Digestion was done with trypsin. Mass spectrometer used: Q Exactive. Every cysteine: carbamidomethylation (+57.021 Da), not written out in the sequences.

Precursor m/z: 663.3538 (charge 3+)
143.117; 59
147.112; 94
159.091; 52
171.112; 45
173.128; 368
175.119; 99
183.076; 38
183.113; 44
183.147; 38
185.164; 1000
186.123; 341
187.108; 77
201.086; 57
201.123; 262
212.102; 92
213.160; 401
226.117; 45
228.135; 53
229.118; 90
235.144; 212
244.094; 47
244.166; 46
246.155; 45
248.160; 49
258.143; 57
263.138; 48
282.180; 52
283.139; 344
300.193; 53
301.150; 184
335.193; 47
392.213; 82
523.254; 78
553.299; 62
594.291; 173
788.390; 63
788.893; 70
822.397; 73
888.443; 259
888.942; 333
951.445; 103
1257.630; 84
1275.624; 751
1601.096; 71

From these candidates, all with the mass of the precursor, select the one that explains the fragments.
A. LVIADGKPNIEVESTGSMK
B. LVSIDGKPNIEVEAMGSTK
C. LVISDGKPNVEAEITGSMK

B, LVSIDGKPNIEVEAMGSTK.

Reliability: 0.99
What each peak is: 147.112 = y1; 173.128 = int(SI-CO); 183.076 = int(EA-H2O); 183.113 = int(SI-H2O); 185.164 = a2; 186.123 = int(GK); 187.108 = int(VS); 201.086 = int(EA); 201.123 = int(SI); 212.102 = int(PN); 213.160 = b2; 228.135 = int(NI); 229.118 = int(ID); 248.160 = y2; 282.180 = b3-H2O; 300.193 = b3; 301.150 = int(DGK); 335.193 = y3; 392.213 = y4; 523.254 = y5; 553.299 = int(PNIEV); 594.291 = y6; 788.390 = y15²⁺; 788.893 = y15²⁺ isotope; 822.397 = y8; 888.443 = y17²⁺; 888.942 = y17²⁺ isotope; 951.445 = y9; 1275.624 = y12